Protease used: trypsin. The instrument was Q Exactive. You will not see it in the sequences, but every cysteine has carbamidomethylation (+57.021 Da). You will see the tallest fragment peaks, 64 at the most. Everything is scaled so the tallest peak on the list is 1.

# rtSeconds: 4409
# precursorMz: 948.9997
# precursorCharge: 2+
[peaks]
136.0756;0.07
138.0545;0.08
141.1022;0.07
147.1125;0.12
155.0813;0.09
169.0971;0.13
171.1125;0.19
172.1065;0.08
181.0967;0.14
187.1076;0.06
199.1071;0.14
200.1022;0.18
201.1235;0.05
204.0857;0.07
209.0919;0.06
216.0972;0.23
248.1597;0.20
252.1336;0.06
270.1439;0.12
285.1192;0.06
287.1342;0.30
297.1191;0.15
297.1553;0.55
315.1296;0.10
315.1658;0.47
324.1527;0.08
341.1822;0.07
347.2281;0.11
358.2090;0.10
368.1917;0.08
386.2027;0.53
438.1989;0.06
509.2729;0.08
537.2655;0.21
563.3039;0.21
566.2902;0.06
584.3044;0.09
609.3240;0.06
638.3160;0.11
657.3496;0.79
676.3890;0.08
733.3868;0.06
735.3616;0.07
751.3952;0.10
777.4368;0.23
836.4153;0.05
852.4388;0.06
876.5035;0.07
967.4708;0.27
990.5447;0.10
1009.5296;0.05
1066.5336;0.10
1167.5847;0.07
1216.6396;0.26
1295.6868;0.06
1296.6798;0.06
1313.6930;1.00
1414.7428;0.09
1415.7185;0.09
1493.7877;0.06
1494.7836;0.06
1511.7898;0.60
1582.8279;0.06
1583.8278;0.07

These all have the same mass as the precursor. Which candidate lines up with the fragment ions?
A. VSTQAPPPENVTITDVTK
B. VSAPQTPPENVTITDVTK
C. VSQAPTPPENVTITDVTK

C

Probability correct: 0.99
Peak labels:
ion	m/z
y_1 +K	147.1125
y_2 +T	248.1597
y_3 +V	347.2281
y_5 +TD	563.3039
y_6 +I	676.3890
y_7 +T	777.4368
y_8 +V	876.5035
y_9 +N	990.5447
y_11 +PE	1216.6396
y_12 +P	1313.6930
y_12++	657.3496
y_13 +T	1414.7428
y_14 +P	1511.7898
y_15 +A	1582.8279
b_2 +VS	187.1076
b_3 +Q	315.1658
b_4 +A	386.2027
b_6 +PT	584.3044
y_12-H2O	1295.6868
y_14-H2O	1493.7877
b_2-H2O	169.0971
b_3-H2O	297.1553
b_4-H2O	368.1917
b_6-H2O	566.2902
a_4	358.2090
PT-CO internal	171.1125
QA-CO internal	172.1065
PT-H2O internal	181.0967
PT internal	199.1071
QA internal	200.1022
VT internal	201.1235
SQ internal	216.0972
APT-H2O internal	252.1336
APT internal	270.1439
SQA internal	287.1342
PPE internal	324.1527
PPEN internal	438.1989
PPENV internal	537.2655
PPENVT internal	638.3160
y_12-H2O 13C	1296.6798
y_14-H2O 13C	1494.7836
y_15 13C	1583.8278